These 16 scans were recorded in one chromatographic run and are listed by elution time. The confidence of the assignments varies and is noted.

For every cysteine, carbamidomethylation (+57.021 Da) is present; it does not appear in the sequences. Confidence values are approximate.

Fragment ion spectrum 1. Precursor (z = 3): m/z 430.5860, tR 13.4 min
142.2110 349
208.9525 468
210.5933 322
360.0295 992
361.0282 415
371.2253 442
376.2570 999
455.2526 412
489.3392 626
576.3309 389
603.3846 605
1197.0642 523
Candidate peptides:
  KIETSQNITKK, probability 90%
Calculated monoisotopic mass: 1288.7351 Da | Matched intensity: 47% | Bond coverage: 4 of 10 | Neutral mass: 1288.736 Da
Peak labels:
  371.23 b3
  376.26 y3
  455.25 b4-NH3
  489.34 y4
  603.38 y5

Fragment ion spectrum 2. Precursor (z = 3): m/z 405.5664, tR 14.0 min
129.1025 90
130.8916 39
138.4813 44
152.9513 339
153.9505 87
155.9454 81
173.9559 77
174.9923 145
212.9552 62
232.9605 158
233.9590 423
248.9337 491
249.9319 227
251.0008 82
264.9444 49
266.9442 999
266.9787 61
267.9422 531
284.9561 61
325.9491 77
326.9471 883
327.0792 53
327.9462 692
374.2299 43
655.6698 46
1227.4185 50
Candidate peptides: none found
Neutral mass: 1213.677 Da

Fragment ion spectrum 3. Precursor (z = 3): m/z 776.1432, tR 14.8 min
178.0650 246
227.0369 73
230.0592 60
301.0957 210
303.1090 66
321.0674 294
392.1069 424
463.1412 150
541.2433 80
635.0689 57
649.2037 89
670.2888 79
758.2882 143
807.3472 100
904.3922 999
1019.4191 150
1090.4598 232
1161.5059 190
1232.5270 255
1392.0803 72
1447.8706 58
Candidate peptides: no reliable match
Neutral mass: 2325.408 Da
Part of the spectrum fits: CCAAADPHECYAK, 2+, precursor 776.80. Ions: b2 321.07, b3 392.11, b4 463.14, y4 541.24, b6 649.20, y5 670.29, y6 807.35, y7 904.39, y8 1019.42, y9 1090.46, y10 1161.51

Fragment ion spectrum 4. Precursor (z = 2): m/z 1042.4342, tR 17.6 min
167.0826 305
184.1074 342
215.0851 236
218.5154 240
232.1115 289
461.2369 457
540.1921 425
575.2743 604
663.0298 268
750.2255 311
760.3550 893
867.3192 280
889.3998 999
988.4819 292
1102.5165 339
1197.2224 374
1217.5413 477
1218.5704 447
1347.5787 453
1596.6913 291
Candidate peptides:
  QMNNSYEDNVEGQNGQEK, probability 90%
Calculated monoisotopic mass: 2082.8549 Da | Matched intensity: 59% | Bond coverage: 8 of 17 | Neutral mass: 2082.854 Da
Peak labels:
  232.11 a2
  461.24 y4
  575.27 y5
  760.36 y7
  867.32 b7
  889.40 y8
  988.48 y9
  1102.52 y10
  1217.54 y11
  1596.69 y14

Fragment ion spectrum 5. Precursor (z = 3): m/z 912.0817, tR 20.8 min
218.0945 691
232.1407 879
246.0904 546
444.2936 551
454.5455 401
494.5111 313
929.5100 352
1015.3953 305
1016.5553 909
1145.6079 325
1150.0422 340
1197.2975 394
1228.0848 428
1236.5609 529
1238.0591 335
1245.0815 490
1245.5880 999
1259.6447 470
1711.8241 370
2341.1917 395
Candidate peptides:
  NMSSNNNRNNNNTNESSGNNILVGR, probability 90%
Calculated monoisotopic mass: 2733.2233 Da | Matched intensity: 70% | Bond coverage: 7 of 24 | Neutral mass: 2733.223 Da
Peak labels:
  218.09 a2
  232.14 y2
  246.09 b2
  444.29 y4
  929.51 y9
  1015.40 b9-NH3
  1016.56 y10
  1145.61 y11
  1236.56 y23-NH3^2
  1245.08 y23^2
  1245.59 y23^2 iso1
  1259.64 y12

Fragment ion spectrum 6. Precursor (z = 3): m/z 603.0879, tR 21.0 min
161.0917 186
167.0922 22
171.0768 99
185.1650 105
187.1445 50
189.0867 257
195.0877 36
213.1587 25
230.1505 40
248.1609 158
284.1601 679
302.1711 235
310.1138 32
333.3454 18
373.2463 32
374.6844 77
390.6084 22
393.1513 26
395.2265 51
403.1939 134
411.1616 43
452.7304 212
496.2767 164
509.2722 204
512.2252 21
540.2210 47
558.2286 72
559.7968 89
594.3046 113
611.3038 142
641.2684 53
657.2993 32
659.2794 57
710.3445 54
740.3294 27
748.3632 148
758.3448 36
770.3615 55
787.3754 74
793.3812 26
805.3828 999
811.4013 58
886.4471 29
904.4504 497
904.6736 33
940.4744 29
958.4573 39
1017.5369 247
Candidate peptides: unidentified
Neutral mass: 1806.242 Da
Part of the spectrum fits: STLVGHDTFTK, 2+, precursor 603.31. Ions: b2 189.09, y2 248.16, b3 302.17, y3 395.23, y4 496.28, y5 611.30, b7 710.34, y6 748.36, y7 805.38, y8 904.45, b9 958.46, y9 1017.54

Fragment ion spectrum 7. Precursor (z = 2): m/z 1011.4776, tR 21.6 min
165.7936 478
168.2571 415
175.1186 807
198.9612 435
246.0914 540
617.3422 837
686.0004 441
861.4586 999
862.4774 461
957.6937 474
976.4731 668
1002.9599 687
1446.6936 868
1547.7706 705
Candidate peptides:
  MNTQTNNNKDMLSNQIR, probability 90%
Calculated monoisotopic mass: 2020.9419 Da | Matched intensity: 69% | Bond coverage: 7 of 16 | Neutral mass: 2020.941 Da
Peak labels:
  175.12 y1
  246.09 b2
  617.34 y5
  861.46 y7
  976.47 y8
  1002.96 parent-NH3^2
  1446.69 y12
  1547.77 y13

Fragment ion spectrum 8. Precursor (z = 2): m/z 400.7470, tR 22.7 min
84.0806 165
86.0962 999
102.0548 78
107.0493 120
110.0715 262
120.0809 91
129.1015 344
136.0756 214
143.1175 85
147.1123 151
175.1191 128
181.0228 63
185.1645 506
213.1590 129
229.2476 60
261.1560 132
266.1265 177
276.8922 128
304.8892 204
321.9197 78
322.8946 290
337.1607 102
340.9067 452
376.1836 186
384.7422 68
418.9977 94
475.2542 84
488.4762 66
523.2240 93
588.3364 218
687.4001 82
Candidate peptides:
  IVLVDNK, probability 95%
Calculated monoisotopic mass: 799.4804 Da | Matched intensity: 51% | Bond coverage: 6 of 6 | Neutral mass: 799.479 Da
Peak labels:
  84.08 immonium K-NH3
  86.10 immonium L/I
  129.10 y1-H2O
  147.11 y1
  185.16 a2
  213.16 b2
  261.16 y2
  376.18 y3
  475.25 y4
  588.34 y5
  687.40 y6

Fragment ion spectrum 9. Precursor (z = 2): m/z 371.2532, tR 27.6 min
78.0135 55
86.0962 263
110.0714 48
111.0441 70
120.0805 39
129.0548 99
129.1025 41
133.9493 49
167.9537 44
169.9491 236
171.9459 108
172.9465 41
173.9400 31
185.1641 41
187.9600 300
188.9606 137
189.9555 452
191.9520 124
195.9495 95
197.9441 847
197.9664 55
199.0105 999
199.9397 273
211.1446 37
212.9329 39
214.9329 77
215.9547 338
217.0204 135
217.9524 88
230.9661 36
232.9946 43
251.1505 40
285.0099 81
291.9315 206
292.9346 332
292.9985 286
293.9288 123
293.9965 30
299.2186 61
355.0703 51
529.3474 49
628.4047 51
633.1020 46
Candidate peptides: no confident match
Neutral mass: 740.492 Da

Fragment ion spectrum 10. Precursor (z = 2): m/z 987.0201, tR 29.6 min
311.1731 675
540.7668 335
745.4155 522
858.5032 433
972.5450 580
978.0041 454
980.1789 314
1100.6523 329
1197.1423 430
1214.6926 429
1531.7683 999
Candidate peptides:
  ISQLDSDNKNLENTLIR, probability 90%
Calculated monoisotopic mass: 1972.0225 Da | Matched intensity: 80% | Bond coverage: 6 of 16 | Neutral mass: 1972.026 Da
Peak labels:
  311.17 b3-H2O
  745.42 y6
  858.50 y7
  972.55 y8
  978.00 parent-H2O^2
  1100.65 y9
  1214.69 y10
  1531.77 y13

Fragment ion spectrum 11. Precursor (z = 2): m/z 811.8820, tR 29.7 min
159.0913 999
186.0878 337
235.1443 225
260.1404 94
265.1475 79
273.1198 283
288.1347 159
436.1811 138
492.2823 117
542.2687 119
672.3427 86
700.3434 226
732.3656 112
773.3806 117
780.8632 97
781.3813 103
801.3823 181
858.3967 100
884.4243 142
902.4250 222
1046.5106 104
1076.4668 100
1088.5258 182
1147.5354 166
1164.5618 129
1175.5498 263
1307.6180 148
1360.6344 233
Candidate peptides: unidentified
Neutral mass: 1621.749 Da

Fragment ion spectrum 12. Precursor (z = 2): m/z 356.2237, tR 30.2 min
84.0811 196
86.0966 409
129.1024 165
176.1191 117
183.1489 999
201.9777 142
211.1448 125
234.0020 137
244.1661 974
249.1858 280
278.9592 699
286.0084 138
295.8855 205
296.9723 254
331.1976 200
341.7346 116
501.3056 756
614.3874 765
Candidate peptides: no peptide assigned
Neutral mass: 710.433 Da

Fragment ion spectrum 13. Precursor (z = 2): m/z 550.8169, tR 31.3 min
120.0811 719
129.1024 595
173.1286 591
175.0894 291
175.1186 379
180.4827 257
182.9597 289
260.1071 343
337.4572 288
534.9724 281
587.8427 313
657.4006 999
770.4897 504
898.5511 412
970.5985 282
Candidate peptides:
  MAGAIAQGLIR, probability 95%
Calculated monoisotopic mass: 1099.6172 Da | Matched intensity: 45% | Bond coverage: 5 of 10 | Neutral mass: 1099.619 Da
Peak labels:
  175.09 a2
  175.12 y1
  260.11 b3
  657.40 y6
  770.49 y7
  898.55 y9

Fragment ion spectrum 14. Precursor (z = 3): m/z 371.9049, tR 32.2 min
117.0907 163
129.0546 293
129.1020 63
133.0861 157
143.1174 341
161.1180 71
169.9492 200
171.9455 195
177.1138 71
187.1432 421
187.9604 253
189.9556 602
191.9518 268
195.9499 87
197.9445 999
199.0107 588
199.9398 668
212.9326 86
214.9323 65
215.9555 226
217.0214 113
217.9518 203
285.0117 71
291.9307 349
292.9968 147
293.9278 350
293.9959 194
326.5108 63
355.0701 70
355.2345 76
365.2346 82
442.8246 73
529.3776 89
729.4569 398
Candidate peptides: no reliable match
Neutral mass: 1112.693 Da

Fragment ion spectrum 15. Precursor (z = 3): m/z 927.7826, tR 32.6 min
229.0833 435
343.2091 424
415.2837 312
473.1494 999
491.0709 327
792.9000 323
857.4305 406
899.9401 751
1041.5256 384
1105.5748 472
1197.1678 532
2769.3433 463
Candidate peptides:
  [Acetyl]-GEEDVQALVVDNGSGNVKAGVAGDDAPR, probability 90%
Calculated monoisotopic mass: 2780.3213 Da | Matched intensity: 65% | Bond coverage: 7 of 27 | Neutral mass: 2780.326 Da
Peak labels:
  229.08 b2
  343.21 y3
  473.15 b4
  792.90 y17^2
  899.94 y19^2
  1041.53 y22^2
  1105.57 y23^2

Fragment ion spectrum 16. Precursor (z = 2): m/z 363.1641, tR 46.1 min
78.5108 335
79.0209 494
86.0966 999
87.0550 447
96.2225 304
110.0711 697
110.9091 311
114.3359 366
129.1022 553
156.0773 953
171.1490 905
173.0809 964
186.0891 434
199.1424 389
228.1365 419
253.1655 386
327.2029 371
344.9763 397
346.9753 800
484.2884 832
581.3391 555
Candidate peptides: not identified
Neutral mass: 724.314 Da

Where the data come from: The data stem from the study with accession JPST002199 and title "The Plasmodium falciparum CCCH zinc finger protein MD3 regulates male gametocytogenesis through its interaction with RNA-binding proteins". Recorded for this sample: organism: Plasmodium falciparum. Peptides were produced with trypsin as the protease. Fragmentation was carried out by HCD.